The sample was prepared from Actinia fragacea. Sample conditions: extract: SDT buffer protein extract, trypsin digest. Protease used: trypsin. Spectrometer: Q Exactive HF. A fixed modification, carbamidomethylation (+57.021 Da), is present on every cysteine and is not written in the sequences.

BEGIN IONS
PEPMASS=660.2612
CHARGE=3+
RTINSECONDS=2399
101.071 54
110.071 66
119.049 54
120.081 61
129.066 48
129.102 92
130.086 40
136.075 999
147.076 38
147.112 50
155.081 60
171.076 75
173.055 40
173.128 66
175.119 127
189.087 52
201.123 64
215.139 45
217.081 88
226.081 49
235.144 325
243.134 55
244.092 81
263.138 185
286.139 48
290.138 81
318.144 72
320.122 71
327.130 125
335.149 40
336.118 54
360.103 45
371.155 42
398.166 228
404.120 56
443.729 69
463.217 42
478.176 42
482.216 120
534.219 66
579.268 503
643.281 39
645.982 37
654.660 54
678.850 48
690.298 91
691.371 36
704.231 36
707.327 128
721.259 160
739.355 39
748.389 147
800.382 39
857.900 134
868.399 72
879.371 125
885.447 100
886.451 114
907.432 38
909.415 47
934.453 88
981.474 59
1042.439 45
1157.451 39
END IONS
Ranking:
1) TDPGYCQDYGDQPFCR 99%
Calculated monoisotopic mass: 1977.7622 Da; Precursor mass error: -0.2 ppm; Bonds covered: 10 of 15; Precursor neutral mass: 1977.762 Da; Stretches of unproven order: T1-D2, P3-G4, C6-D8, G10-D11
What each peak is:
* 101.07 = Q immonium
* 120.08 = F immonium
* 136.08 = Y immonium
* 155.08 = PG internal
* 173.06 = GD internal
* 175.12 = y1
* 189.09 = a2
* 217.08 = b2
* 244.09 = QD internal
* 286.14 = a3
* 290.14 = y4^2
* 318.14 = PGY internal
* 335.15 = y2
* 336.12 = DYG internal
* 371.16 = b4
* 398.17 = GDQP internal
* 404.12 = CQD internal
* 478.18 = PGYC internal
* 482.22 = y3
* 534.22 = b5
* 579.27 = y4
* 690.30 = y5-NH3
* 707.33 = y5
* 721.26 = PGYCQD internal
* 879.37 = y7
* 1042.44 = y8